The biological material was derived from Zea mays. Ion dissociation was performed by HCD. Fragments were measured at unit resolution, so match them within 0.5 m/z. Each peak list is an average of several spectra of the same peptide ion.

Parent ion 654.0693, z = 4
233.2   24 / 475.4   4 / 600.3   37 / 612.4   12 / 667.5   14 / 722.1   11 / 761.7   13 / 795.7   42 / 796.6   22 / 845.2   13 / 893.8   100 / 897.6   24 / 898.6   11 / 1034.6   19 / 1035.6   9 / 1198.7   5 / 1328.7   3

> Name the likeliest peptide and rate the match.
ESPYLTHPVFNMYHTEHELLR (secure)

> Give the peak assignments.
ion	m/z
y5+	667.5
y7+	897.6
y8+	1034.6
y10+	1328.7
y11++	722.1
y12++	795.7
y13++	845.2
y14++	893.8
y19++	1198.7
y18-H2O+++ or y18-NH3+++	761.7
y7+ isotope	898.6
y8+ isotope	1035.6

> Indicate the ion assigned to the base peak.
The annotation at m/z 893.8 is y14++, which stands for the last 14 residues (PVFNMYHTEHELLR), charge 2+.